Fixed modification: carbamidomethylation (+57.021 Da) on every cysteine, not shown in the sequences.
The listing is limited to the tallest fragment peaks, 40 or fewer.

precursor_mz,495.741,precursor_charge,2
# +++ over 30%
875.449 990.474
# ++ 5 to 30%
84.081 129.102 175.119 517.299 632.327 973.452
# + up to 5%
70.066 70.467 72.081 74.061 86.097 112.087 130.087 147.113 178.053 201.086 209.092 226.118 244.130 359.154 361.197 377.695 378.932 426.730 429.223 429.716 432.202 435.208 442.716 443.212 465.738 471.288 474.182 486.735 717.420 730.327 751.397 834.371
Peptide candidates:
1. DKDDWRR (prob. 95%)
Theoretical neutral mass: 989.4679 Da
Cleavages seen: 5 of 6
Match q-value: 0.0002
Observed mass: 989.467 Da
Residues the ladder does not order: W5-R6
Marked peaks:
84.081 imm. K-17
112.087 imm. R-17
175.119 y1
226.118 b2-18
244.130 b2
359.154 b3
429.223 y6-18^2
429.716 y6-17^2
474.182 b4
486.735 parent-18^2
517.299 y3
632.327 y4
730.327 y5-17
875.449 y6
990.474 parent

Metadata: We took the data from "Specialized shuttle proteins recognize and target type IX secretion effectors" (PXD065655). This one is from Flavobacterium johnsoniae. Protein cleavage by trypsin. The data come from Q Exactive Plus. Peaks come from MaxQuant's processed lists, in which most multiply charged fragments are given as 1+.